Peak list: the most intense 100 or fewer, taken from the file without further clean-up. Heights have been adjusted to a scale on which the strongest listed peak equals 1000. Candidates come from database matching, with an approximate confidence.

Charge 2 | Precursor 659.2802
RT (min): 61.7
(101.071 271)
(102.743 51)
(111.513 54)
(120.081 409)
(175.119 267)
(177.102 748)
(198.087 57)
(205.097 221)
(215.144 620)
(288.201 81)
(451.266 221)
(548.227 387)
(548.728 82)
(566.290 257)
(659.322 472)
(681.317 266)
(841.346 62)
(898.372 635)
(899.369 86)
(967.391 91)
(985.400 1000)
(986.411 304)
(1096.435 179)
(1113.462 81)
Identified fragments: y1 = 175.119; y2 = 288.201; y3 = 451.266; y4 = 566.290; y5 = 681.317; y6 = 841.346; y7 = 898.372; y8 = 985.400; y9 = 1113.462; b2 = 205.097; y8-H2O = 967.391; y9-NH3 = 1096.435; y9-H2O^2+ = 548.227; a2 = 177.102; Q immonium = 101.071; F immonium = 120.081; y9-H2O^2+ isotope = 548.728; y7 isotope = 899.369; y8 isotope = 986.411
Proposed peptide: GFQSGC(+57.02)DDYIR
Confidence: 99%
Runners-up: none found
PTMs: carbamidomethylation on C6 | Elemental formula: C55H80N16O20S | Monoisotopic mass: 1316.5456 Da | Mass error: +0.2 ppm | Bonds covered: 9 of 10 | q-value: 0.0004 | Precursor neutral mass: 1316.546 Da | Order not fixed by the main ion series: G1-F2

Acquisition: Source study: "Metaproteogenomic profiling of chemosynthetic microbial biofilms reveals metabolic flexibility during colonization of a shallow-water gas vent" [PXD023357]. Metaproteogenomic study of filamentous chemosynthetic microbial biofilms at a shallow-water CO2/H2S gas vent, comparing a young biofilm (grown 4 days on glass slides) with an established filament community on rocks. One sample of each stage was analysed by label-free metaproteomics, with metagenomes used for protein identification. Sample details: organism: microbial mat metagenome (Epsilon- and Gammaproteobacteria); material: filamentous microbial biofilm; setting: shallow-water marine gas vent, about 3 m depth; extract: total protein, Laemmli buffer and urea, in-gel trypsin digest; method: label-free nanoLC-MS/MS, C18, Q Exactive HF, data-dependent acquisition. Protease for the digest: trypsin.